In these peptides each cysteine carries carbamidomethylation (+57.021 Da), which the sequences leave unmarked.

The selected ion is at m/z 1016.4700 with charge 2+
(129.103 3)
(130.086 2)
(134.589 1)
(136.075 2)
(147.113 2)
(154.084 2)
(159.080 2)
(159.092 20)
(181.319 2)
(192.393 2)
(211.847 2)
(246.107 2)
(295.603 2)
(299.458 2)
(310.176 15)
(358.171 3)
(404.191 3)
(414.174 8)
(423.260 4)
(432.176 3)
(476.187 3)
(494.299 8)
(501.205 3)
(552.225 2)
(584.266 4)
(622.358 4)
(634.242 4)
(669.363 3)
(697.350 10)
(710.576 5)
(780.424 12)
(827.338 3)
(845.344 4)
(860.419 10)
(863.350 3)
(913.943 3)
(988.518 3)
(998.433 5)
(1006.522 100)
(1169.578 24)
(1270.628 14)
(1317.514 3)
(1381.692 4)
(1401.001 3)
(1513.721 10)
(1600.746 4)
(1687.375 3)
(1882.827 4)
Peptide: TGSWSDQTYPEGTQAIYK, 99%
Modified residues: none; Calculated mass: 2030.9222 Da; Precursor error: +1.6 ppm; Matched intensity: 76%; Backbone bonds with an ion: 13 of 17; Observed mass: 2030.925 Da; Residues the ladder does not order: T1-S3, P10-E11, G12-T13
Peak labels:
129.103	y1-H2O
130.086	y1-NH3
136.075	imm. Y
147.113	y1
159.092	imm. W
246.107	b3
310.176	y2
358.171	internal-GTQA
414.174	b4-H2O
423.260	y3
494.299	y4
501.205	b5-H2O
584.266	internal-PEGTQA
622.358	y5
634.242	b6
780.424	y7
845.344	b8-H2O
863.350	b8
988.518	y9-H2O
1006.522	y9
1169.578	y10
1270.628	y11
1513.721	y13
1600.746	y14

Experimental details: Material from Homo sapiens was analysed. Fragmentation by HCD.